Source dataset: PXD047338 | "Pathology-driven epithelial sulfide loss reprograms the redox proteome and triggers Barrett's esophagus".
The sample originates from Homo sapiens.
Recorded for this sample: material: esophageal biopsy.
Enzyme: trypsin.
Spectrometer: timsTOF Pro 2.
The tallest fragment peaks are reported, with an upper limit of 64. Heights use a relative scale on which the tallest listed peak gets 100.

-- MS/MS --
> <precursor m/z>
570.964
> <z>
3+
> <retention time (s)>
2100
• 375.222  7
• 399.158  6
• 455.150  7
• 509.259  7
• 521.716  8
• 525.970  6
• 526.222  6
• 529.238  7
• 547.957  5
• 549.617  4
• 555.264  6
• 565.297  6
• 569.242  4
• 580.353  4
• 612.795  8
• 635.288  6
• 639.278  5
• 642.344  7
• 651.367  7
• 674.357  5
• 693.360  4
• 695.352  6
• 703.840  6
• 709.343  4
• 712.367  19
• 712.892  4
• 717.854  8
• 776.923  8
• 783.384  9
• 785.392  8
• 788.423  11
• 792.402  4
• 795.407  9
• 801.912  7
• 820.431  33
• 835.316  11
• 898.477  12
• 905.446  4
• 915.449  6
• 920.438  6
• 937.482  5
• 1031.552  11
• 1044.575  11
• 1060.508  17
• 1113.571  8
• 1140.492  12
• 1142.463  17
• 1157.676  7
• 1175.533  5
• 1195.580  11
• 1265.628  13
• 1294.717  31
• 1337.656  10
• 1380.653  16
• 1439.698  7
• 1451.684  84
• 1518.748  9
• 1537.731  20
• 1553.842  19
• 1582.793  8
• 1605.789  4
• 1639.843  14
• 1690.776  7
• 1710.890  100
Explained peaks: y3 at 375.222; y5 at 651.367; y6 at 788.423; y8 at 1044.575; y9 at 1157.676; y10 at 1294.717; y12(2+) at 776.923; y13 at 1639.843; y13(2+) at 820.431; b7 at 795.407; b9 at 1060.508; b12 at 1451.684; y7-H2O at 898.477; b4-H2O at 399.158; b8-H2O at 905.446; precursor-NH3(3+) at 565.297; internal HYID at 529.238
Top hit: ASEEHLKQHYIDLK
Posterior probability: 99%
Could also be: none found
Modifications: none; Monoisotopic mass: 1709.8737 Da; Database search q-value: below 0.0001; Neutral mass: 1709.870 Da